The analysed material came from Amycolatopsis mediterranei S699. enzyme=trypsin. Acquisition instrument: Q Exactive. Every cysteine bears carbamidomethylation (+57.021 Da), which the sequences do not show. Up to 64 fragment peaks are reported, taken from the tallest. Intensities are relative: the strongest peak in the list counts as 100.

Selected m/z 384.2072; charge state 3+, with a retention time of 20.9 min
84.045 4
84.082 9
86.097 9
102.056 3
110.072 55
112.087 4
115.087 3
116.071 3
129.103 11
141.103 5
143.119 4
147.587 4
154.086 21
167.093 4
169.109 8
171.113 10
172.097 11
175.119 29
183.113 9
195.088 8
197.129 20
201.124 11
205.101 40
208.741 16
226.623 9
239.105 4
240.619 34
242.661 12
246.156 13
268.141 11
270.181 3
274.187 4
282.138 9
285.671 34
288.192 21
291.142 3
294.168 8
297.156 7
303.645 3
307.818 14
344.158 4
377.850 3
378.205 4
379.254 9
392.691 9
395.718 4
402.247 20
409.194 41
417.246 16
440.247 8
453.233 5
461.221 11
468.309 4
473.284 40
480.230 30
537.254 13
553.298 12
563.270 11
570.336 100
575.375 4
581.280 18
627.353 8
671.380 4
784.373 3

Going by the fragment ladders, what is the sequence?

The 3+ precursor ion, m/z 384.2072, has neutral mass 1149.600 Da.

y ladder as read from the C-terminus, with water plus a proton (19.018) as the base:
y1 175.119: +156.101 = R
y2 274.187: +99.068 = V
y3 402.247: +128.060 = Q
y4 473.284: +71.037 = A
y5 570.336: +97.052 = P
y6 671.380: +101.044 = T
Interval from the last y ion to the full peptide (MH+): 479.23 = residues left unassigned

b ions read from the N-terminal end; the starting point is a proton (1.007):
b2 294.168: +293.161 = a gap that fits H + R (order open)
b3 409.194: +115.026 = D
b4 480.230: +71.036 = A
b5 581.280: +101.050 = T

Combined: [293.161]DATPAQVR. These steps give only the mass of each gap.

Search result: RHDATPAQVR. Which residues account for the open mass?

293.161 = RH (calculated 293.160)
Calculated mass 1149.600 Da; observed 1149.600 Da.

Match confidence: almost certain
Peaks accounted for: imm(Q-NH3) (84.045) | imm(H) (110.072) | imm(R-NH3) (112.087) | b2++ (147.587) | y1 (175.119) | b3++ (205.101) | b4++ (240.619) | y2 (274.187) | b5-H2O++ (282.138) | y5++ (285.671) | b5++ (291.142) | b2 (294.168) | int PAQ (297.156) | prec-H2O+++ (378.205) | y3 (402.247) | b3 (409.194) | y4 (473.284) | b4 (480.230) | b5-H2O (563.270) | y5 (570.336) | b5 (581.280) | y6 (671.380)